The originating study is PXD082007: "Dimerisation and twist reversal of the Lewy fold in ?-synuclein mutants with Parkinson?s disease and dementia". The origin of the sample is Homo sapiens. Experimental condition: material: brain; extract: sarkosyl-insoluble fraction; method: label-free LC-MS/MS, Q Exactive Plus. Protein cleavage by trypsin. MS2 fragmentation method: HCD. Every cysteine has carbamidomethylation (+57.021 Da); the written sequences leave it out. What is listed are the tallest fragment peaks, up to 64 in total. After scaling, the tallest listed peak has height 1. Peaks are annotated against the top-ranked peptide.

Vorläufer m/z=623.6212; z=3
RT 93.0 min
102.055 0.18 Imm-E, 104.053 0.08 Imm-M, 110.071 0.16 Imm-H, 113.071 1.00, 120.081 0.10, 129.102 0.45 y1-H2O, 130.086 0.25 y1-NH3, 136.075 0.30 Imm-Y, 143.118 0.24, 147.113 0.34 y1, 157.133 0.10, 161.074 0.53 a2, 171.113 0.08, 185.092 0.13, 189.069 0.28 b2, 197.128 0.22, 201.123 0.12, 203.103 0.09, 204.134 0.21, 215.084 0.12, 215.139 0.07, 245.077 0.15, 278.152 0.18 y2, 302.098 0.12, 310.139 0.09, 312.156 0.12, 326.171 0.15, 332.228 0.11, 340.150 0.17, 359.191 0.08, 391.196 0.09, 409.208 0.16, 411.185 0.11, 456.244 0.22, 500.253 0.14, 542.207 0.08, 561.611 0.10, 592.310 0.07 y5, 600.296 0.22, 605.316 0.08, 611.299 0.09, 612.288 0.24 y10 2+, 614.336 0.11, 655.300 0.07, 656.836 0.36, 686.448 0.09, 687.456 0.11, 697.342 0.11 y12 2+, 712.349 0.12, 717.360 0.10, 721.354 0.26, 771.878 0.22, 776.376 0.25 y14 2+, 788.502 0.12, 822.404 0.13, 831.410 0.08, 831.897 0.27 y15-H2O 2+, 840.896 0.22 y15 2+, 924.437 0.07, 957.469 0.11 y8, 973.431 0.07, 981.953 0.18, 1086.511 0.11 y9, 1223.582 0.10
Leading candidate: GMESAGIHETTYNSIMK
P(correct): 99%
Modified residues: none
Matched intensity: 37%
Bond coverage: 9 of 16
Observed mass: 1867.842 Da